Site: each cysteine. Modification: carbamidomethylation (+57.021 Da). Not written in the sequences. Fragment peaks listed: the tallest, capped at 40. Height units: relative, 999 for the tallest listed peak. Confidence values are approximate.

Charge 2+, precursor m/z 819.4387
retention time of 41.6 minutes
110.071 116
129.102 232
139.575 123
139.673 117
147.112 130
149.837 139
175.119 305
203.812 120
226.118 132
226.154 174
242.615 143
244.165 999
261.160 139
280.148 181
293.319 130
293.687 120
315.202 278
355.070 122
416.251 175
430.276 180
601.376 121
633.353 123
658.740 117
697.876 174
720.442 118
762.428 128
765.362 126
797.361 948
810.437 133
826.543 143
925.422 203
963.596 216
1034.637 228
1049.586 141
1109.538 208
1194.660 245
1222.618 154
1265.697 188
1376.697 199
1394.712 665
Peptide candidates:
1. DKEACAHLLAITAPK | confident
PTMs: only the fixed ones
Error: +1.3 ppm
Protein's organism: Homo sapiens
Neutral mass: 1636.863 Da
Order not shown by the fragments: D1-K2, L9-A10
What each peak is:
- y2, 244.165
- b13, 1394.712
- y3, 315.202
- y11, 1194.660
- y1-H2O, 129.102
- y10, 1034.637
- y9, 963.596
- b10, 1109.538
- b8, 925.422
- b13-H2O, 1376.697
- y12, 1265.697
- y4, 416.251
- y13++, 697.876
- y2-H2O, 226.154
- b11, 1222.618
- y8, 826.543
- parent-H2O++, 810.437
- b2-H2O, 226.118
- y1, 147.112
- y12++, 633.353
- imm H, 110.071

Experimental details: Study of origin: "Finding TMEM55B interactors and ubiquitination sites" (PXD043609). Species of origin: Homo sapiens. Sample conditions: strain: U2OS; material: cells; genotype: overexpression of TMEM55B-GFP; extract: GFP immunoprecipitation, gel bands. Digestion protease: trypsin. Fragmentation by HCD; spectra measured on Orbitrap Fusion Lumos.